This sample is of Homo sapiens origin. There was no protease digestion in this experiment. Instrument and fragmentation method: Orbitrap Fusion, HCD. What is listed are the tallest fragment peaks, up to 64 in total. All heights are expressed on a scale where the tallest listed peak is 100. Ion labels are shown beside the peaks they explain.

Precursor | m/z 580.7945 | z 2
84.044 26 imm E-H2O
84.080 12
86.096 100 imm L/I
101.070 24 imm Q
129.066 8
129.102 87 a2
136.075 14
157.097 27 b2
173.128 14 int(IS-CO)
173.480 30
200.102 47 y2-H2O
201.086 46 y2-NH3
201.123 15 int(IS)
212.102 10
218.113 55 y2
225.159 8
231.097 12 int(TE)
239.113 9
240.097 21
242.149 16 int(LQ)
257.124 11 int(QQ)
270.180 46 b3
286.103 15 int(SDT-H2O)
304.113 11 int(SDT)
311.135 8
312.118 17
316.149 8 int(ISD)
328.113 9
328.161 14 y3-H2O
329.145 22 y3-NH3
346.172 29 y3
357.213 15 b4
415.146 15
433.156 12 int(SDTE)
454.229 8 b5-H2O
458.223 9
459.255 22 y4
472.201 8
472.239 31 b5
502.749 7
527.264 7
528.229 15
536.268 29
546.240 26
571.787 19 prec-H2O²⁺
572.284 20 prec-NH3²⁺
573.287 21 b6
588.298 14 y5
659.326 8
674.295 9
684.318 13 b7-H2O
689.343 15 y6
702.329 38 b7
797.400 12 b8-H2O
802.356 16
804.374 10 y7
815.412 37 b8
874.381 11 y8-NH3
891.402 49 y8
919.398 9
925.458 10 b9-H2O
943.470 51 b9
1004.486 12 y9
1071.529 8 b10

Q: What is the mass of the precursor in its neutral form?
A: 1159.574 Da = 2 × (m/z − 1.00728).

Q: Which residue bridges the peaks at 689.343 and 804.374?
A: Gap: 115.031 | Match: aspartate (D) | Residue mass: 115.027

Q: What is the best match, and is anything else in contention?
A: {"GVISDTELQQA": 0.99}